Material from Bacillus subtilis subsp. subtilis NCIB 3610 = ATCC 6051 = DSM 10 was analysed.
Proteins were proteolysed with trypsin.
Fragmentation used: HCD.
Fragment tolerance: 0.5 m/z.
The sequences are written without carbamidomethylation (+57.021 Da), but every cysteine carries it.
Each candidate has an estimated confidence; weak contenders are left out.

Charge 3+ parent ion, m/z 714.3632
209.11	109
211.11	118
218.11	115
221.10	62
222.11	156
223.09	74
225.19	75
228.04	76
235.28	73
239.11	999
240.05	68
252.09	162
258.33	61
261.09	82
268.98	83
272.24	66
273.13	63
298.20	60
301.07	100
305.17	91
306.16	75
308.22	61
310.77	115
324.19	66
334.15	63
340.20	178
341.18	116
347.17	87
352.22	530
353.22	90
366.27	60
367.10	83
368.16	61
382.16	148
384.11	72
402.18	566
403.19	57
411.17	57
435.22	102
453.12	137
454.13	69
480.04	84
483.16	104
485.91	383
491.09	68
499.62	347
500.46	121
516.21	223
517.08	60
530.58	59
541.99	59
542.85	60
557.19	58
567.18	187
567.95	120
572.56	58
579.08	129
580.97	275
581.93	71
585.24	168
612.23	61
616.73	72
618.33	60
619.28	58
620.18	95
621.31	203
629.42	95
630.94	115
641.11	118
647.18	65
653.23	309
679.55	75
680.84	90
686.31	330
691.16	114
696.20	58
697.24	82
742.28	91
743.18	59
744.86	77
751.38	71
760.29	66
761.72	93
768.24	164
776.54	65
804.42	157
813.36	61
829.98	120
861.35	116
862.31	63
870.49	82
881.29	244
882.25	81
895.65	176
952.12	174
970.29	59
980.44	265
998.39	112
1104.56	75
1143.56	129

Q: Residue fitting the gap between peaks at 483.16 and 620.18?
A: The interval measures 137.02 and matches histidine (H), residue mass 137.06.

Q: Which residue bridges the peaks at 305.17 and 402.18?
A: With a residue mass of 97.05, proline (P) matches the gap of 97.01.

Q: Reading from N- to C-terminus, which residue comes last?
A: K = lysine.

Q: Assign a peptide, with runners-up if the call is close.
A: THLMHAIGHYVIDHNPSAK - 0.99

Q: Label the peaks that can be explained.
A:
a(2): 211.11
y(2): 218.11
b(2)-H2O: 221.10
b(2): 239.11
y(3): 305.17
b(5)^2: 310.77
a(3): 324.19
b(3)-H2O: 334.15
b(3): 352.22
b(3) 13C: 353.22
y(4): 402.18
y(4) 13C: 403.19
b(4): 483.16
b(9)^2: 499.62
y(5): 516.21
y(5) 13C: 517.08
b(5): 620.18
b(11)^2: 630.94
y(11)^2: 641.11
y(6): 653.23
y(18)^3: 680.84
b(6): 691.16
b(13)^2: 744.86
y(14)^2: 761.72
y(7): 768.24
b(7): 804.42
b(14)^2: 813.36
y(15)^2: 829.98
b(8): 861.35
b(8) 13C: 862.31
b(15)^2: 870.49
y(8): 881.29
y(8) 13C: 882.25
y(16)^2: 895.65
y(17)^2: 952.12
y(9): 980.44
b(9) or b(18)^2: 998.39
y(10): 1143.56

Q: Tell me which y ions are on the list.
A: y2, y3, y4, y5, y6, y7, y8, y9, y10, y11, y14, y15, y16, y17 and y18.

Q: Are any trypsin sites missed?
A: It has none.

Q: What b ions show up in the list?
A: b2, b3, b4, b5, b6, b7, b8, b9, b11, b13, b14 and b15.